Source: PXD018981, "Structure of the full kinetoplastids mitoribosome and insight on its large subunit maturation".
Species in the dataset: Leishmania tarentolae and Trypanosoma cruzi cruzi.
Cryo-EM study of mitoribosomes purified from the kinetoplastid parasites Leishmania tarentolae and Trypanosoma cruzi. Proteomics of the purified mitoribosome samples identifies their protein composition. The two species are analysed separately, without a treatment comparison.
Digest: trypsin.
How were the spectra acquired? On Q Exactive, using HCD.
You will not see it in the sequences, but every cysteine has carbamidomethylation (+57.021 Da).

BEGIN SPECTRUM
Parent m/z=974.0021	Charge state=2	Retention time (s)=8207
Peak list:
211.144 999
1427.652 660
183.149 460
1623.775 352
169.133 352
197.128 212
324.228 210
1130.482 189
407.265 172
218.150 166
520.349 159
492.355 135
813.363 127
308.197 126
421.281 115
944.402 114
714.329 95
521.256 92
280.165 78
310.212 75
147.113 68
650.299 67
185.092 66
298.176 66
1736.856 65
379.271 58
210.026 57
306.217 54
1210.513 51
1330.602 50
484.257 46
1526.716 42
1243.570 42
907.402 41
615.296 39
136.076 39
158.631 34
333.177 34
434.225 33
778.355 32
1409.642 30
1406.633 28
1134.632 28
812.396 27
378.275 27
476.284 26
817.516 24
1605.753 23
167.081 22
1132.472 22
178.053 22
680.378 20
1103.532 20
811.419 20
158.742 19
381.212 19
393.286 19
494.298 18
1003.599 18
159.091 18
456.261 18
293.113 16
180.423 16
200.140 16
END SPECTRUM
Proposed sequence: IPLPVPSIWMYESTDAK
Estimated confidence: 0.99
Elemental formula: C91H139N19O26S
Calculated monoisotopic mass: 1945.9859 Da
Explained intensity: 93%
Bonds covered: 15 of 16
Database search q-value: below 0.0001
Protein's organism: Leishmania tarentolae
Observed mass: 1945.990 Da
Order not shown by the fragments: I1-P2
Annotation:
| m/z | ion |
|---|---|
| 147.113 | y(1) |
| 218.150 | y(2) |
| 333.177 | y(3) |
| 434.225 | y(4) |
| 521.256 | y(5) |
| 650.299 | y(6) |
| 813.363 | y(7) |
| 944.402 | y(8) |
| 1130.482 | y(9) |
| 1243.570 | y(10) |
| 1330.602 | y(11) |
| 1427.652 | y(12) |
| 714.329 | y(12)++ |
| 1526.716 | y(13) |
| 1623.775 | y(14) |
| 812.396 | y(14)++ |
| 1736.856 | y(15) |
| 211.144 | b(2) |
| 324.228 | b(3) |
| 421.281 | b(4) |
| 520.349 | b(5) |
| 817.516 | b(8) |
| 1003.599 | b(9) |
| 1134.632 | b(10) |
| 200.140 | y(2)-H2O |
| 1409.642 | y(12)-H2O |
| 1605.753 | y(14)-H2O |
| 306.217 | b(3)-H2O |
| 183.149 | a(2) |
| 393.286 | a(4) |
| 492.355 | a(5) |
| 167.081 | int. PS-H2O |
| 169.133 | int. PV-CO |
| 185.092 | int. PS |
| 197.128 | int. PV |
| 280.165 | int. PSI-H2O |
| 293.113 | int. YE |
| 298.176 | int. PSI |
| 308.197 | int. PLP |
| 310.212 | int. LPV |
| 381.212 | int. PVPS |
| 407.265 | int. PLPV |
| 484.257 | int. PSIW |
| 494.298 | int. PVPSI |
| 615.296 | int. PSIWM |
| 680.378 | int. PVPSIW |
| 778.355 | int. PSIWMY |
| 136.076 | imm(Y) |
| 159.091 | imm(W) |